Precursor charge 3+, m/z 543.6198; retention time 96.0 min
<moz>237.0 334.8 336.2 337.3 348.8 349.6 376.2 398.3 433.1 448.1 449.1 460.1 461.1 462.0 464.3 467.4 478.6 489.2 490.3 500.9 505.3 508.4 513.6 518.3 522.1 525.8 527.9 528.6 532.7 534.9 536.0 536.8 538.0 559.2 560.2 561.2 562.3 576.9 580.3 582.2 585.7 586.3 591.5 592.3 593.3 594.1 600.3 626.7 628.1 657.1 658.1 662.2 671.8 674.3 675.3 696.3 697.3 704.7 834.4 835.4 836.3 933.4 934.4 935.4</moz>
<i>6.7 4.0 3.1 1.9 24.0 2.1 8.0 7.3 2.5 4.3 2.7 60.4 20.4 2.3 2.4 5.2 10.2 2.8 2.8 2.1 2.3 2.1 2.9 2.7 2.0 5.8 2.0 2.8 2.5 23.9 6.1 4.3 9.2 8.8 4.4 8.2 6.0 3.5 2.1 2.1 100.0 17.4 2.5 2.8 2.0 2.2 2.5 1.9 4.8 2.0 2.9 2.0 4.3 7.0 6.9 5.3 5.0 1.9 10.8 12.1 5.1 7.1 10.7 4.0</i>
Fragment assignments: 448.1 y3 +C(+57.02)LR; 561.2 y4 +L; 674.3 y5 +I; 834.4 y6 +C(+57.02); 933.4 y7 +V; 585.7 y9++ +VH; 460.1 b2 +(+229.16)-DD; 559.2 b3 +V; 696.3 b4 +H; 348.8 b4++; 478.6 b6++ +VC(+57.02); 534.9 b7++ +I; 461.1 b2 M+1; 560.2 b3 M+1
Likeliest peptide: (+229.16)-DDVHVC(+57.02)ILC(+57.02)LR [very strong]
Formula: C66[13C]4H118N19[15N]O20S2
Error: -0.1 ppm
Explained intensity: 59%
Bond coverage: 7 of 10
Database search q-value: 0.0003
Protein match: Formin-like protein 3 (FMNL3, Q8IVF7)
Position in protein: 222-232
Measured neutral mass: 1627.838 Da
Order taken from the database: D1-D2, C9-R11

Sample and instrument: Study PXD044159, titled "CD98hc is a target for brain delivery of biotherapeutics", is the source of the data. The origin of the sample is Homo sapiens. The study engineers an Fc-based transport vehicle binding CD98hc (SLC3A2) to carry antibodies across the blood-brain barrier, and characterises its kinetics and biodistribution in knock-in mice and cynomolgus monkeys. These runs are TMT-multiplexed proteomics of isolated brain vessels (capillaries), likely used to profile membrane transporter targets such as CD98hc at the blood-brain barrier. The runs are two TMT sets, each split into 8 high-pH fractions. Cleaved with trypsin. Instrument and fragmentation method: Orbitrap Fusion, CID. MS2 resolution: low (0.5 m/z tolerance).